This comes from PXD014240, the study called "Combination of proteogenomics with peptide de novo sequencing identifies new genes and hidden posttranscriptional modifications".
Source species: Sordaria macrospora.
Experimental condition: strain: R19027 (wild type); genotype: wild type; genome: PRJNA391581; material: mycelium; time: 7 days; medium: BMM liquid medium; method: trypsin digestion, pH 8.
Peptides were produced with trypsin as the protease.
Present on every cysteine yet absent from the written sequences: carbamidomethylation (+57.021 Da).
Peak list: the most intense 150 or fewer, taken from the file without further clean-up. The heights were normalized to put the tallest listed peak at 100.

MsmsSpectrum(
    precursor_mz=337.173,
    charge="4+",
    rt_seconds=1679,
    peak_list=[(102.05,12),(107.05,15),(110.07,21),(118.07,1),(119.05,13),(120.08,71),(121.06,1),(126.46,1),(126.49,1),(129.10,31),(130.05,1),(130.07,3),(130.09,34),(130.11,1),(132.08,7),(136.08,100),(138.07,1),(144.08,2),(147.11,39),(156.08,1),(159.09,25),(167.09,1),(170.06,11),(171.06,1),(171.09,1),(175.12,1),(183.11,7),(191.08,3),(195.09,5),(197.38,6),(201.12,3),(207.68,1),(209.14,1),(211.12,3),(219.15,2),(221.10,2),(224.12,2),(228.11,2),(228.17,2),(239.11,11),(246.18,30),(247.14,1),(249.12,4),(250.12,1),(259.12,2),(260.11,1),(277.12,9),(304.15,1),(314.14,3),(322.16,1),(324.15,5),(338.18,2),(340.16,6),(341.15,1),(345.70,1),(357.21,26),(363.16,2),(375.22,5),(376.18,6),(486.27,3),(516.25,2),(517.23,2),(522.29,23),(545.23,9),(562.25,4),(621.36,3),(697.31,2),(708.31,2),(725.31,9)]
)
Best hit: YWHTHVFEVK
Estimated probability: 0.99
PTMs: none
Formula: C66H88N16O15
Calculated monoisotopic mass: 1344.6615 Da
Share of listed intensity explained: 78%
Bonds covered: 5 of 9
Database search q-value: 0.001
Species: Sordaria macrospora
Order not fixed by the main ion series: Y1-H5
Peak identities: 102.05 = immonium E, 110.07 = immonium H, 120.08 = immonium F, 129.10 = y1-H2O, 130.09 = y1-NH3, 136.08 = immonium Y, 147.11 = y1, 159.09 = immonium W, 211.12 = internal HT-CO, 219.15 = internal VF-CO, 221.10 = internal HT-H2O, 228.17 = y2-H2O, 239.11 = internal HT, 246.18 = y2, 247.14 = internal VF, 249.12 = internal FE-CO, 277.12 = internal FE, 322.16 = a2, 324.15 = internal WH, 338.18 = internal THV, 357.21 = y3-H2O, 363.16 = b5²⁺, 375.22 = y3, 522.29 = y4, 562.25 = internal WHTH, 621.36 = y5, 725.31 = b5